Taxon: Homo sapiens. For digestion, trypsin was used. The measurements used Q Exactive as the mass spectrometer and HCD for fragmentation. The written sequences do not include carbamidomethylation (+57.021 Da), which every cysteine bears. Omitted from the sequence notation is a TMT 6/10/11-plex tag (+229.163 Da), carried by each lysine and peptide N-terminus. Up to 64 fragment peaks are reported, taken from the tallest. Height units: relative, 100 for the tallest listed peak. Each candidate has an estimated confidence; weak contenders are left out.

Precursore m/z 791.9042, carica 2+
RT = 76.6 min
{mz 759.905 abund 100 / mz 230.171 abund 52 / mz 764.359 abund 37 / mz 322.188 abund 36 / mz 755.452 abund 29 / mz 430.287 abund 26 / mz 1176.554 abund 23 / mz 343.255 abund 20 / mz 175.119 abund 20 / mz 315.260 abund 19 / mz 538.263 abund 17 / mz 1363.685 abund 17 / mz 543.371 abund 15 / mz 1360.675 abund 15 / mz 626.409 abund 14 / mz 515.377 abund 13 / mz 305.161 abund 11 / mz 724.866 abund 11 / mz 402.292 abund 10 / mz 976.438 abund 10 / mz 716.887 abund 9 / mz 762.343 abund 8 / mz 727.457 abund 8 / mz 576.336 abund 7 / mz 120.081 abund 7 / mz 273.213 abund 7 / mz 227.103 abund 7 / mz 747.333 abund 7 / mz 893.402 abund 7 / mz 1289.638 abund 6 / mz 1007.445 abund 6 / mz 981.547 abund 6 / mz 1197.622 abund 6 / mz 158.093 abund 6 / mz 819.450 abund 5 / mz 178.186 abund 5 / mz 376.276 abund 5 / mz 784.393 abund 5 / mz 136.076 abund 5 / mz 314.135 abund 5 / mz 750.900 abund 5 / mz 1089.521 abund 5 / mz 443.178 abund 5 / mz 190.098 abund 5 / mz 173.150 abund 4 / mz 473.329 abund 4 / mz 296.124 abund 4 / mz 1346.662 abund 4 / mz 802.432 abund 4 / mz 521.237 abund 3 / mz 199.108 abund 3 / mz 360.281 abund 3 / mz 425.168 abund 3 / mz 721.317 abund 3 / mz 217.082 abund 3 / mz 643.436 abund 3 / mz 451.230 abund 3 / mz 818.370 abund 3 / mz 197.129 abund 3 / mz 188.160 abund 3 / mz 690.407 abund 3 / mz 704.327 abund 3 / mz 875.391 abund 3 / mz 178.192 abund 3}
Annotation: 759.91 is parent-CH4SO^2 | 230.17 is intact tag | 764.36 is y6 | 322.19 is y2 | 755.45 is b5-CH4SO | 430.29 is b2 | 1176.55 is y10-CH4SO | 343.26 is b1 | 175.12 is y1 | 315.26 is a1 | 538.26 is y4 | 543.37 is b3 | 626.41 is b4-CH4SO | 515.38 is a3 | 305.16 is y2-NH3 | 402.29 is a2 | 976.44 is y8-CH4SO | 120.08 is imm. F | 747.33 is y6-NH3 | 893.40 is y7 | 981.55 is b7-CH4SO | 1197.62 is b9-CH4SO | 158.09 is y1-NH3 | 819.45 is b5 | 314.14 is internal-PES | 1089.52 is y9-CH4SO | 443.18 is internal-EPES | 296.12 is internal-PES-H2O | 521.24 is y4-NH3 | 451.23 is y3 | 690.41 is b4 | 875.39 is y7-H2O
Leading candidate: LSLM[+15.9949]EPESEFR - high
Modified residues: oxidation on M4
Elemental formula: C66[13C]4H112N15[15N]O23S
Precursor error: +1.7 ppm
Cleavages seen: 9 of 10
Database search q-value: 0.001
Source protein: Perilipin-1 (PLIN1, O60240)
Species: Homo sapiens
Observed mass: 1581.794 Da